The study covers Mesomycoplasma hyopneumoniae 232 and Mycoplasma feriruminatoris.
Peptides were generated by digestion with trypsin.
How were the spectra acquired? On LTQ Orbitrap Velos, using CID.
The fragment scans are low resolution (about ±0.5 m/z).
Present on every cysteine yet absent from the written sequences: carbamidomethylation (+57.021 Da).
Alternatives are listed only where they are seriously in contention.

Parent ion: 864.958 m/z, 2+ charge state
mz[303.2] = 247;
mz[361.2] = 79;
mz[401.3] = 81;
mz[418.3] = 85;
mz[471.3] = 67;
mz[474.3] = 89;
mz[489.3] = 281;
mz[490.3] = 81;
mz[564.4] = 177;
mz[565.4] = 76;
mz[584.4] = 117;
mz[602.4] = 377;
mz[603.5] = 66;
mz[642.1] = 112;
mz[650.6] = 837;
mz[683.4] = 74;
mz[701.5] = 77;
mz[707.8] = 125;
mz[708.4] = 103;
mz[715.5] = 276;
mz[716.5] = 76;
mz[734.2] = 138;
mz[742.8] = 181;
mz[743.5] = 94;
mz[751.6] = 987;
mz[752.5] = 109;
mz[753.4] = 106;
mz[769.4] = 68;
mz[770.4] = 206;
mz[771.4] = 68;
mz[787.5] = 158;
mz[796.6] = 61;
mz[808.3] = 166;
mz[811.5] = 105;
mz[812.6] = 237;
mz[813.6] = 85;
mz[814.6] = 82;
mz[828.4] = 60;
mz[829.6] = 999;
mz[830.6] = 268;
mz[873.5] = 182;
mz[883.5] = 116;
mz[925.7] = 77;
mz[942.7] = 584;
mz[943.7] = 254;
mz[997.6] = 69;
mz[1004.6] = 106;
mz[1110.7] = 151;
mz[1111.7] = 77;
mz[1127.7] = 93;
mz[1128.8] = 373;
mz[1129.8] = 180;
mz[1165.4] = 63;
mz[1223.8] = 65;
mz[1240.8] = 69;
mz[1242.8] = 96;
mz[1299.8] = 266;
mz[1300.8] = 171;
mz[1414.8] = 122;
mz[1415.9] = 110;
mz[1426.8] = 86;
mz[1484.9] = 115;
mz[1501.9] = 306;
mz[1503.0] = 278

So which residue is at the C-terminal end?
That is lysine (K).

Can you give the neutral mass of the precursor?
Applying (m/z − 1.00728) × 2 yields 1727.901 Da.

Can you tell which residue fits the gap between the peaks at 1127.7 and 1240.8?
Observed 113.1, residue mass 113.1, matched to leucine or isoleucine (L/I).

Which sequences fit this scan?
1. NISDGNWINLLADRK, almost certain, 99%

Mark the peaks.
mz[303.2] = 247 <y2>;
mz[361.2] = 79 <?>;
mz[401.3] = 81 <y3-NH3>;
mz[418.3] = 85 <y3>;
mz[471.3] = 67 <y4-H2O>;
mz[474.3] = 89 <?>;
mz[489.3] = 281 <y4>;
mz[490.3] = 81 <y4 iso1>;
mz[564.4] = 177 <?>;
mz[565.4] = 76 <?>;
mz[584.4] = 117 <y5-H2O or b6-NH3>;
mz[602.4] = 377 <y5>;
mz[603.5] = 66 <y5 iso1>;
mz[642.1] = 112 <?>;
mz[650.6] = 837 <y11++>;
mz[683.4] = 74 <?>;
mz[701.5] = 77 <?>;
mz[707.8] = 125 <?>;
mz[708.4] = 103 <?>;
mz[715.5] = 276 <y6>;
mz[716.5] = 76 <y6 iso1>;
mz[734.2] = 138 <?>;
mz[742.8] = 181 <?>;
mz[743.5] = 94 <?>;
mz[751.6] = 987 <y13++>;
mz[752.5] = 109 <?>;
mz[753.4] = 106 <?>;
mz[769.4] = 68 <b7-H2O>;
mz[770.4] = 206 <b7-NH3>;
mz[771.4] = 68 <b7-NH3 iso1>;
mz[787.5] = 158 <b7>;
mz[796.6] = 61 <?>;
mz[808.3] = 166 <y14++>;
mz[811.5] = 105 <y7-H2O>;
mz[812.6] = 237 <y7-NH3>;
mz[813.6] = 85 <y7-NH3 iso1>;
mz[814.6] = 82 <?>;
mz[828.4] = 60 <?>;
mz[829.6] = 999 <y7>;
mz[830.6] = 268 <y7 iso1>;
mz[873.5] = 182 <?>;
mz[883.5] = 116 <b8-NH3>;
mz[925.7] = 77 <y8-NH3>;
mz[942.7] = 584 <y8>;
mz[943.7] = 254 <y8 iso1>;
mz[997.6] = 69 <b9-NH3>;
mz[1004.6] = 106 <?>;
mz[1110.7] = 151 <y9-H2O>;
mz[1111.7] = 77 <?>;
mz[1127.7] = 93 <b10>;
mz[1128.8] = 373 <y9>;
mz[1129.8] = 180 <y9 iso1>;
mz[1165.4] = 63 <?>;
mz[1223.8] = 65 <b11-NH3>;
mz[1240.8] = 69 <b11>;
mz[1242.8] = 96 <y10>;
mz[1299.8] = 266 <y11>;
mz[1300.8] = 171 <y11 iso1>;
mz[1414.8] = 122 <y12>;
mz[1415.9] = 110 <y12 iso1>;
mz[1426.8] = 86 <b13>;
mz[1484.9] = 115 <y13-NH3>;
mz[1501.9] = 306 <y13>;
mz[1503.0] = 278 <y13 iso1>

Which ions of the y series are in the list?
y2, y3, y4, y5, y6, y7, y8, y9, y10, y11, y12, y13 and y14.

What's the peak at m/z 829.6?
The peak at m/z 829.6 comes from y7, that is, the last 7 residues (NLLADRK), charge 1+.